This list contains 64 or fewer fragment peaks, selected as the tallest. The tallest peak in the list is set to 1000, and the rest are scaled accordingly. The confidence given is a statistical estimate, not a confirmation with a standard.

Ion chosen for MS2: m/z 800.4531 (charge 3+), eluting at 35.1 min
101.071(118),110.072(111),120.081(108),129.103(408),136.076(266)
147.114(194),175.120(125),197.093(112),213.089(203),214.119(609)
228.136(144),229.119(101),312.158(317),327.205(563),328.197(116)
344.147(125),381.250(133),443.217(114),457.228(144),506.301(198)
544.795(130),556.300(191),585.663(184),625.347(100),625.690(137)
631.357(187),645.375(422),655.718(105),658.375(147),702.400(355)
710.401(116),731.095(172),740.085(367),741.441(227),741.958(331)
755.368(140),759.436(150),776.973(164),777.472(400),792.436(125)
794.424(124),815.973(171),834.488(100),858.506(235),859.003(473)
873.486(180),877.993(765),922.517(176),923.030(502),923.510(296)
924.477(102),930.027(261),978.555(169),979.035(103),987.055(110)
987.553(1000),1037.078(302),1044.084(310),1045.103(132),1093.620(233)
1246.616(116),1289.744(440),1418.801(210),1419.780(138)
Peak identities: 987.553 [y16++], 214.119 [b2], 327.205 [b3], 1289.744 [y10], 645.375 [y10++], 129.103 [y1-H2O], 1037.078 [y17++], 136.076 [imm. Y], 930.027 [y15++], 1093.620 [y18++], 1418.801 [y11], 147.114 [y1], 873.486 [y14++], 815.973 [y13++], 759.436 [y12++], 457.228 [internal DLDI], 344.147 [internal DLD], 443.217 [internal VDLD], 197.093 [b2-NH3], 979.035 [y16-NH3++]
Sequences that fit: {"VNLVDLDIVEPC(+71.04)YTLRPIKK": "99%"}
Modifications: propionamide on C12
Formula: C109H183N27O31S
Monoisotopic mass: 2398.3294 Da
Precursor error: +3.4 ppm
Bond coverage: 10 of 19
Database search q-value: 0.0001
Observed mass: 2398.337 Da

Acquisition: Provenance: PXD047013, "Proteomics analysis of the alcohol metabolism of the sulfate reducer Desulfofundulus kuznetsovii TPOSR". Sample: Desulfofundulus sp. TPOSR. Experimental condition: strain: TPOSR (DSM 110707); genome: GCF_011393055.1; material: cells; treatment: lactate (20 mM) as electron donor; time: mid-exponential phase. Proteins were subjected to digestion with trypsin. The instrument was Orbitrap Exploris 480, and the fragmentation method was HCD.